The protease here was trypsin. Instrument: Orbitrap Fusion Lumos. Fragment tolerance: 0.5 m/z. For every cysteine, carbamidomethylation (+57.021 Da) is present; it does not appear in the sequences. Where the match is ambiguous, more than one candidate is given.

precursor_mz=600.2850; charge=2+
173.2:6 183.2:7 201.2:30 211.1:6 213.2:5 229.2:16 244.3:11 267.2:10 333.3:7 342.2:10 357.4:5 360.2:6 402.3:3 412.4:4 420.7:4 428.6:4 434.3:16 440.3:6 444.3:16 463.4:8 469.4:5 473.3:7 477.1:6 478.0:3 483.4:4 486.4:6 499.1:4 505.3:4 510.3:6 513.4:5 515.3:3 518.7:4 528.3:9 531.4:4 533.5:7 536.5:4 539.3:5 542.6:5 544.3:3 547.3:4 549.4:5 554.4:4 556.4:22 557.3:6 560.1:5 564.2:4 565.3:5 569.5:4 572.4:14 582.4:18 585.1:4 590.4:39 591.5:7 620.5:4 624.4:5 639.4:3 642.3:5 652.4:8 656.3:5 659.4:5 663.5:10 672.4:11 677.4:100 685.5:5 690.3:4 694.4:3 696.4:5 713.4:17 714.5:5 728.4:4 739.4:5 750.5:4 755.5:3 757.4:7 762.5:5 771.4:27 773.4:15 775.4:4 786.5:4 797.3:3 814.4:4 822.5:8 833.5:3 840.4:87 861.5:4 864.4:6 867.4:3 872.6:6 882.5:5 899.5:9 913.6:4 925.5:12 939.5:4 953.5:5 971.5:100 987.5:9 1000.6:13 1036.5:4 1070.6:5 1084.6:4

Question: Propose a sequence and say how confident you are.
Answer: EVMYSGVTGEK [very strong, 99%]

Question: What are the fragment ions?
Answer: y9 = 971.5 | y7 = 677.4 | y8 = 840.4 | y6 = 590.4 | a2 = 201.2 | b2 = 229.2 | y4 = 434.3 | y6-H2O = 572.4 | b3-H2O = 342.2 | y5++ = 267.2 | y8-H2O = 822.5 | y3 = 333.3 | b2-H2O = 211.1 | b3 = 360.2 | y10 = 1070.6 | y9-H2O = 953.5 | y7-H2O = 659.4 | b4-H2O = 505.3 | b8 = 867.4 | y5-H2O = 515.3

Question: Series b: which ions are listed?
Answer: b2, b3 and b8.

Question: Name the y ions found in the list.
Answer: y3, y4, y5, y6, y7, y8, y9 and y10.

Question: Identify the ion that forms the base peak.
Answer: m/z 971.5 corresponds to y9, i.e. the last 9 residues (MYSGVTGEK), charge 1+.